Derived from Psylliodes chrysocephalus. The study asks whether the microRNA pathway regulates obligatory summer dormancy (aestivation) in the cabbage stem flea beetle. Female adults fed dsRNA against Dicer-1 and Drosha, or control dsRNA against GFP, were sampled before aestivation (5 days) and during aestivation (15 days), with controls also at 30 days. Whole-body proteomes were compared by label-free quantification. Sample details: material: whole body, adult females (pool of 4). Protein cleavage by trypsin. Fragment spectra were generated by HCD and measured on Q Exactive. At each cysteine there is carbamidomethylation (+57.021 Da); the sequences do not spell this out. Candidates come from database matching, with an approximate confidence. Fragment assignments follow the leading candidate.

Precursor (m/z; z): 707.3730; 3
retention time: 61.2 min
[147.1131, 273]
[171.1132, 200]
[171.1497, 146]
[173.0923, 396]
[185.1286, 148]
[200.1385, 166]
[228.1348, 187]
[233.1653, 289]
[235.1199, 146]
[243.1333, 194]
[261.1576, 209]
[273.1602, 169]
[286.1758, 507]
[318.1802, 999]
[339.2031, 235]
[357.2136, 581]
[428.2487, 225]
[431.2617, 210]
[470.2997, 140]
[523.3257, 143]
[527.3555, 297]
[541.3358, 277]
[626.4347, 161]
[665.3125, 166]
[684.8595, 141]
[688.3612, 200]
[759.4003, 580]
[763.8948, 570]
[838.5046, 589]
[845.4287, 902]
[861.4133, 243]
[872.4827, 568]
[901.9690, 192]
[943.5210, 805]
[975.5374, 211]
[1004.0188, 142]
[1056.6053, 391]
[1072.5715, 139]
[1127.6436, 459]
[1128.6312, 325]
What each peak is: {"147.1131": "y1", "527.3555": "y5", "838.5046": "y8", "684.8595": "y12^2", "763.8948": "y14^2", "845.4287": "y15^2", "901.9690": "y16^2", "1004.0188": "y18^2", "171.1132": "b2", "318.1802": "b3", "431.2617": "b4"}
Candidate sequences:
  IGFLYGTYETHPDVPLGIK: very strong
Mods: none; Formula: C101H150N22O28; Mass error: -0.9 ppm; Backbone bonds with an ion: 9 of 18; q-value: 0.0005; Protein match: Nuclear protein localization protein 4 homolog (PSYICH_LOCUS10358, A0A9P0GGH8); Taxon: Psylliodes chrysocephalus; Order taken from the database: G6-T7, Y8-H11, P12-V14, P15-I18